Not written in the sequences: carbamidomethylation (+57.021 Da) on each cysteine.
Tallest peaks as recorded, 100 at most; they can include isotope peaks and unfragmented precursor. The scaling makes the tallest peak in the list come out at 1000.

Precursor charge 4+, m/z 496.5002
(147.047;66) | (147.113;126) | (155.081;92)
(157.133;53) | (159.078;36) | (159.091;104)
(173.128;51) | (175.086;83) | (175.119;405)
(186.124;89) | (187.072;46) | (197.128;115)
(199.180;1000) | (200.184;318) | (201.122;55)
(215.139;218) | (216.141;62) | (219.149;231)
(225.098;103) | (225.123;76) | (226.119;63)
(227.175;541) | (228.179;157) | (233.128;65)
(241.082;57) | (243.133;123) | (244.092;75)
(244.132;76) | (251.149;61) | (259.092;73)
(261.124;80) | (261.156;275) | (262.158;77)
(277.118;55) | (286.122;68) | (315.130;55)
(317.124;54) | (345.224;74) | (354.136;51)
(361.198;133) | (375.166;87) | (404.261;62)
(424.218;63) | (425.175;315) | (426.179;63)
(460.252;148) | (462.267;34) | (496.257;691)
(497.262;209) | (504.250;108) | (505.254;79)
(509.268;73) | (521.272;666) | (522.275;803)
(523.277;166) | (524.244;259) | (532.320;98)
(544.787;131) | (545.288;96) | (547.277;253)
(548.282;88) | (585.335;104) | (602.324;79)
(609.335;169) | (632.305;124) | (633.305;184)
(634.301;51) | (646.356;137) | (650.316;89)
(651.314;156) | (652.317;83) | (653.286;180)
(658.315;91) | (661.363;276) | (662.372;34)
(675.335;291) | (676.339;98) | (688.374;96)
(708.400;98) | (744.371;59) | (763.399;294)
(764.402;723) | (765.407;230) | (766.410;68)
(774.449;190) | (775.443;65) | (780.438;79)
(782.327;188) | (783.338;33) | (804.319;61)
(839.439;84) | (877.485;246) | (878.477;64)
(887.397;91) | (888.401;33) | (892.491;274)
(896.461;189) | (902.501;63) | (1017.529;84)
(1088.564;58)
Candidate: HSQ(+0.98)AVEELADQLEQTKR (confident, 98%)
PTMs: deamidation on Q3 | Molecular formula: C82H135N25O32 | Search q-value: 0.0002 | Source protein: Myosin-9 (Myh9, Q8VDD5) | Position in protein: 1194-1210 | Species: Mus musculus | Neutral mass: 1981.972 Da
Marked peaks: y1 175.119, b2 225.098, b3 354.136, y3 404.261, b4 425.175, b4 isotope 426.179, y8^2 509.268, b5 524.244, y4 532.320, y9^2 544.787, y9^2 isotope 545.288, b6 653.286, y5 661.363, y5 isotope 662.372, y6 774.449, b7 782.327, y7 902.501, y8 1017.529, y9 1088.564

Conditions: Organism(s): Mus musculus. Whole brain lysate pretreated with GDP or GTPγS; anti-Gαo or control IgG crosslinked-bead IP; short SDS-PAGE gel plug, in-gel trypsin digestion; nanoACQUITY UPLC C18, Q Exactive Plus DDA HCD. Experimental condition: material: whole brain lysate immunoprecipitate; treatment: anti-Gαo IP, GTPγS; dose: 100 µM nucleotide; extract: gel plug in-gel tryptic digest. The proteins had been digested by trypsin. The spectra come from Q Exactive Plus, and fragmentation was by HCD.